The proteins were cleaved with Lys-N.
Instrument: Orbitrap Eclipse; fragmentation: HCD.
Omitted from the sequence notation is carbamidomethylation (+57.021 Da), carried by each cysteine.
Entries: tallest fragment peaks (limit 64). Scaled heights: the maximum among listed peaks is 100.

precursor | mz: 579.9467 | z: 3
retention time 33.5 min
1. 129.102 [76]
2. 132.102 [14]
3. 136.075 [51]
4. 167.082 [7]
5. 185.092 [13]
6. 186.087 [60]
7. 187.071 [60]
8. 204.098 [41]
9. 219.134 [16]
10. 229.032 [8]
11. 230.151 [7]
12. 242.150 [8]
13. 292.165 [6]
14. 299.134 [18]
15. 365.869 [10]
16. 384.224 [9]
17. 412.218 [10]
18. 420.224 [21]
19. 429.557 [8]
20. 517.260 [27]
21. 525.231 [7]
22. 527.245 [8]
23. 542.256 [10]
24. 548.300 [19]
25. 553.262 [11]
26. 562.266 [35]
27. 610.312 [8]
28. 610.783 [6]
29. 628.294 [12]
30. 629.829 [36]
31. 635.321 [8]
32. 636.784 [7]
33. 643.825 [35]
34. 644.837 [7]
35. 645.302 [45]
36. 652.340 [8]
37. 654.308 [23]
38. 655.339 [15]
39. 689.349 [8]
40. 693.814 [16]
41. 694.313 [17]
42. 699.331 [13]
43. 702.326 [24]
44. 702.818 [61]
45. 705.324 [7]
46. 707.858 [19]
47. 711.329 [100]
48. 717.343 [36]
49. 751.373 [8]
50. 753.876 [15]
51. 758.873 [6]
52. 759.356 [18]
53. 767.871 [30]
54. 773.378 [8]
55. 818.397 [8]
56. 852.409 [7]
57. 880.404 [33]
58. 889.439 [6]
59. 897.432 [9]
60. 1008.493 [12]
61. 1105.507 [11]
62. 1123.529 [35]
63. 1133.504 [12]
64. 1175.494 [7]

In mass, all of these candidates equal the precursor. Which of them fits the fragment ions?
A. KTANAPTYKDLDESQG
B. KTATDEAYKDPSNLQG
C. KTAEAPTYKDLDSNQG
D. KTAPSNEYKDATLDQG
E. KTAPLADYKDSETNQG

B. The b and y ions that match come to 4 for A, 11 for B, 3 for C, 3 for D and 3 for E.

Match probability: 99%
Interpreted peaks:
ion	m/z
y2	204.10
b2	230.15
b5	517.26
b7	717.34
b8	880.40
b9	1008.49
b10	1123.53
b10²⁺	562.27
b12²⁺	654.31
b13²⁺	711.33
b14²⁺	767.87
y2-H2O	186.09
y2-NH3	187.07
b4-H2O	384.22
b6-H2O	628.29
b7-H2O	699.33
b10-H2O	1105.51
b10-H2O²⁺	553.26
b12-H2O²⁺	645.30
b13-H2O²⁺	702.33
b13-NH3²⁺	702.82
b14-H2O²⁺	758.87
b14-NH3²⁺	759.36
a7	689.35
a8	852.41
PS-H2O internal	167.08
PS internal	185.09
LQ internal	242.15
YK internal	292.17
PSN internal	299.13
PSNL internal	412.22
imm(Y)	136.08